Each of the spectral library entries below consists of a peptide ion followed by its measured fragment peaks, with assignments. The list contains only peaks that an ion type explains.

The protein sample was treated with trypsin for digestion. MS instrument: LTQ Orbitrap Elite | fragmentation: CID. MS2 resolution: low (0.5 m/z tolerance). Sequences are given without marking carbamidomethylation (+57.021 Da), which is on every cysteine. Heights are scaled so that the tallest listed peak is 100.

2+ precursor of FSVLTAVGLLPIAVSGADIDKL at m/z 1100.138
603.40 (I=3) (y5)
700.51 (I=6) (b7-H2O)
731.47 (I=4) (y7)
775.50 (I=2) (b8)
818.47 (I=12) (y8)
819.48 (I=3) (y8+i)
870.55 (I=10) (b9-H2O)
888.48 (I=9) (b9)
889.57 (I=6) (b9+i)
983.57 (I=18) (b10-H2O)
984.65 (I=7) (b10-H2O+i)
988.55 (I=8) (y10)
989.62 (I=4) (y10+i)
1001.62 (I=13) (b10)
1180.64 (I=5) (y12-H2O)
1198.69 (I=100) (y12)
1199.68 (I=48) (y12+i)
1211.84 (I=4) (b12)
1282.86 (I=3) (b13)
1311.77 (I=35) (y13)
1312.74 (I=17) (y13+i)
1363.95 (I=3) (b14-H2O)
1381.92 (I=8) (b14)
1382.87 (I=4) (b14+i)
1424.84 (I=8) (y14)
1425.96 (I=6) (y14+i)
1481.89 (I=30) (y15)
1482.94 (I=25) (y15+i)
1581.00 (I=10) (y16)
1582.11 (I=9) (y16+i)
1652.05 (I=6) (y17)
1653.13 (I=2) (y17+i)
ID confidence: 99%